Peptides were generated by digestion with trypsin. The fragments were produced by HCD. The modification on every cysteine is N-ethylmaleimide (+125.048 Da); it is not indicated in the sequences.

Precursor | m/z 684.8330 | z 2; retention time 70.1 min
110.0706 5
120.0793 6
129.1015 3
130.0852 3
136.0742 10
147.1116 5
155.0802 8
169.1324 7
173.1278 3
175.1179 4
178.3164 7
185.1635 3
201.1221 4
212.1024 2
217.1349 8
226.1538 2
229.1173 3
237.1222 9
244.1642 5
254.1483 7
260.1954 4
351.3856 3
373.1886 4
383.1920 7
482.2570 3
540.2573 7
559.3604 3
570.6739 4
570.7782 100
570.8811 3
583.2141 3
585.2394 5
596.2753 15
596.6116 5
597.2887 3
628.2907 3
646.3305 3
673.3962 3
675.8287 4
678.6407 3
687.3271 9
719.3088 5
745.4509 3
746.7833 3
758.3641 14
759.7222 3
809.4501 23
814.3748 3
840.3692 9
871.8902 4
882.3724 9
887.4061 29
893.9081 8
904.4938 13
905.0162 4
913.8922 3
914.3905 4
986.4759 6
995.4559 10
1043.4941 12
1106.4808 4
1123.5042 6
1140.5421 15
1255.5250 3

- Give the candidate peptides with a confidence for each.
  IDPGVEAFAYMR
Match probability: 99%

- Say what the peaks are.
  immonium F = 120.0793 | immonium Y = 136.0742 | int PG = 155.0802 | y1 = 175.1179 | a2 = 201.1221 | b2 = 229.1173 | int PGV = 254.1483 | b4 = 383.1920 | b5 = 482.2570 | y4 = 540.2573 | y10^2+ = 570.7782 | y11^2+ = 628.2907 | prec-H2O^2+ = 675.8287 | y5 = 687.3271 | y6 = 758.3641 | y7 = 887.4061 | y8 = 986.4759 | y9 = 1043.4941 | y10 = 1140.5421